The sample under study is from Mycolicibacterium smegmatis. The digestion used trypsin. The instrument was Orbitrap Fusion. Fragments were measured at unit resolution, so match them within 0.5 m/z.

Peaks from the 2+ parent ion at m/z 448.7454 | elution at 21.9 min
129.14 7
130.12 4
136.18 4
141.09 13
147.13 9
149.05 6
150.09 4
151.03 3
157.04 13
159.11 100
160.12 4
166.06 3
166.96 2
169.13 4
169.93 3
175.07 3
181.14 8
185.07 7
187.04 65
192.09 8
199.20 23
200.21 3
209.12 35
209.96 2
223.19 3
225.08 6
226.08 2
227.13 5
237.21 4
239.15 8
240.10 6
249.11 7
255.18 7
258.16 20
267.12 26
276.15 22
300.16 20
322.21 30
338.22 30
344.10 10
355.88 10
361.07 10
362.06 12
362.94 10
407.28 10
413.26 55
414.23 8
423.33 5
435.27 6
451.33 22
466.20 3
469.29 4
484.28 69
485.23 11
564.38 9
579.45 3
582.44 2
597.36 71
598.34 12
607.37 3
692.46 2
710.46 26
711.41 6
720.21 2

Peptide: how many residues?
Residue count: 8.

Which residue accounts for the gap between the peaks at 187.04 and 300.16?
They sit 113.12 apart, and that matches leucine or isoleucine (L/I) (residue mass 113.08).

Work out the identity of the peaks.
- 147.13: y1 +K
- 276.15: y2 +E
- 484.28: y4 +AH
- 597.36: y5 +I
- 710.46: y6 +L
- 355.88: y6(2+)
- 187.04: b2 +DA
- 300.16: b3 +L
- 129.14: y1-18
- 258.16: y2-18
- 692.46: y6-18
- 169.13: b2-18
- 159.11: a2
- 413.26: y3 or b4
- 485.23: y4+i
- 598.34: y5+i
- 711.41: y6+i

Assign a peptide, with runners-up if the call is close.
{"DALIAHEK": "firm"}

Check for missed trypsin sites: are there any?
The peptide contains none.